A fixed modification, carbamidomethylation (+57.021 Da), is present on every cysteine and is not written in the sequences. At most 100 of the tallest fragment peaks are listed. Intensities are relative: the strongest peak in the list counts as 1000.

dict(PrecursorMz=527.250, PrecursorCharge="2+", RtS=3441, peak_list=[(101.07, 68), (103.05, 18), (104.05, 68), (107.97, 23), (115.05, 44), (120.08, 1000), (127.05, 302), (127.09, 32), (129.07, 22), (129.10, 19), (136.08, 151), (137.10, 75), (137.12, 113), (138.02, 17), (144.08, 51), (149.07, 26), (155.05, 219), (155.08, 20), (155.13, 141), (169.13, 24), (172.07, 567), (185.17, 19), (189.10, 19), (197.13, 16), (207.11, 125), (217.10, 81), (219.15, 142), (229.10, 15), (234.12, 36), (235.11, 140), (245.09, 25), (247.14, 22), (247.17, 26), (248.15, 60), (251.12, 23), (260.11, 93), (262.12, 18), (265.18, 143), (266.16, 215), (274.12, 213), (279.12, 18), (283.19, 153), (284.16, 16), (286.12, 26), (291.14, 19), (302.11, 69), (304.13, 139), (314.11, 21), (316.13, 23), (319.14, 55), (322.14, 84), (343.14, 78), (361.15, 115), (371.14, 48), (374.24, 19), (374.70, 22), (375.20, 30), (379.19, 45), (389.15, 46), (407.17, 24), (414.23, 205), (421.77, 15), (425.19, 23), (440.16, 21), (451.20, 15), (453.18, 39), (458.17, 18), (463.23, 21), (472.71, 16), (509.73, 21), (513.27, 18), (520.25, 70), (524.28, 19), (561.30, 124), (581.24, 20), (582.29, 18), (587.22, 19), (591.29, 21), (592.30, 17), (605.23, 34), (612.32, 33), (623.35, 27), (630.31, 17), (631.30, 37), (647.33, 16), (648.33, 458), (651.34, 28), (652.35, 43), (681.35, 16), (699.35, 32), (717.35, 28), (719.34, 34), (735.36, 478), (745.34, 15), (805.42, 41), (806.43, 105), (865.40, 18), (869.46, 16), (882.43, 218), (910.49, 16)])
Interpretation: GNFSSFMQK[Label:13C(6)15N(2)] (confident)
Modified residues: a heavy SILAC label on K9
Chemical formula: C40[13C]6H68N10[15N]2O14S
Theoretical neutral mass: 1052.4841 Da
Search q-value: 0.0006
Protein match: Glutamine--fructose-6-phosphate aminotransferase [isomerizing] 1 (GFPT1, Q06210)
Residues whose order the peaks leave open: G1-N2
Peak labels: imm. Q (101.07) | imm. M (104.05) | imm. F (120.08) | y1-H2O (137.12) | a2 (144.08) | b2-NH3 (155.05) | y1 (155.13) | b2 (172.07) | int. FS-CO (207.11) | int. FS-H2O (217.10) | int. NF-CO (234.12) | int. FS (235.11) | int. FM-CO (251.12) | int. MQ (260.11) | int. NF (262.12) | y2-H2O (265.18) | y2-NH3 (266.16) | int. FM (279.12) | y2 (283.19) | a3 (291.14) | b3-NH3 (302.11) | int. FSS-H2O (304.13) | b3 (319.14) | int. FSS (322.14) | b4-NH3 (389.15) | int. FMQ (407.17) | y3 (414.23) | int. SSFM (453.18) | y4 (561.30) | y5-NH3 (631.30) | y5 (648.33) | y6-H2O (717.35) | y6 (735.36) | y7-NH3 (865.40) | y7 (882.43)

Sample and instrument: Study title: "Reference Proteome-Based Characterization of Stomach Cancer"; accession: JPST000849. The sample comes from Homo sapiens. Sample details: strain: MKN-45; material: cells; health: stomach cancer; fraction: fraction 7. Enzymatic digestion was performed using trypsin. These are HCD spectra acquired on Q Exactive.